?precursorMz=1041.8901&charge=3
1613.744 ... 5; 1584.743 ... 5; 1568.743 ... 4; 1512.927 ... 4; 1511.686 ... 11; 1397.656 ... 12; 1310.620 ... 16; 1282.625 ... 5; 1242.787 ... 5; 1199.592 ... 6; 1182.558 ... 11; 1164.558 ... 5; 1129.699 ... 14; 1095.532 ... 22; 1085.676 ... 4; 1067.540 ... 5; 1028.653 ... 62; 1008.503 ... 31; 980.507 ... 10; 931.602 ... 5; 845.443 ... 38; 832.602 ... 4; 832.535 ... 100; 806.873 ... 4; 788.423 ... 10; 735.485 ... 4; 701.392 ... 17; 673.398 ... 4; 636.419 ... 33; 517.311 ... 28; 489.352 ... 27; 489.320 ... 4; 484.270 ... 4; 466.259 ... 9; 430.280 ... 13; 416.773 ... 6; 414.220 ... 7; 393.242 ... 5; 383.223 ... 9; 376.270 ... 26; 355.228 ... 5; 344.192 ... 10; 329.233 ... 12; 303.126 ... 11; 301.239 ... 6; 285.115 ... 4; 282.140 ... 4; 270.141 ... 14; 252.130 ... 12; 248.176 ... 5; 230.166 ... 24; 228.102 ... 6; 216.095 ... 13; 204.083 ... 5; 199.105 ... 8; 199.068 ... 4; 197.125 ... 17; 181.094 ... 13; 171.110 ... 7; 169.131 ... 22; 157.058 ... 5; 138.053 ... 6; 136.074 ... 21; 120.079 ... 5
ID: [TMT6plex]-VTSPSSGYSSQSNTPTALTPVPVFLK[TMT6plex]
Est. probability: 0.99
Theoretical neutral mass: 3122.6905 Da
Precursor error: -13.5 ppm
Bond coverage: 21 of 25
Protein's organism: Mus musculus
Observed mass: 3122.648 Da
Order not shown by the fragments: P4-S5, T14-A17
Fragment matches: 832.535 [y5], 1028.653 [y7], 845.443 [b7], 636.419 [y3], 1008.503 [b8], 517.311 [b3], 489.352 [y2], 376.270 [y1], 230.166 [intact tag], 169.131 [internal PV-CO], 1095.532 [b9], 136.074 [imm(Y)], 197.125 [internal PV], 701.392 [b5], 1310.620 [b11], 1129.699 [y8], 270.141 [internal PTA], 181.094 [internal TP-H2O], 430.280 [b2], 216.095 [internal SQ], 1397.656 [b12], 329.233 [b1], 252.130 [internal PTA-H2O], 1182.558 [b10], 1511.686 [b13], 303.126 [internal SSQ], 344.192 [internal PVF], 980.507 [a8], 788.423 [b6], 383.223 [internal PTAL], 199.105 [internal TP], 171.110 [internal TP-CO], 301.239 [a1], 416.773 [y5++], 1282.625 [a11], 931.602 [y6], 120.079 [imm(F)], 393.242 [internal PVPV], 1164.558 [b10-H2O], 1242.787 [y9], 1067.540 [a9], 735.485 [y4], 285.115 [internal SSQ-H2O], 489.320 [a3], 484.270 [internal PTALT], 673.398 [a5]

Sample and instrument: The sample under study is from Mus musculus. Experimental condition: run type: fraction series; material: striatum; mixed conditions: vehicle + L-dopa and sitagliptin + L-dopa; fraction: fraction 01. Digestion enzyme: trypsin. Spectra from Orbitrap Exploris 240, fragmentation method HCD.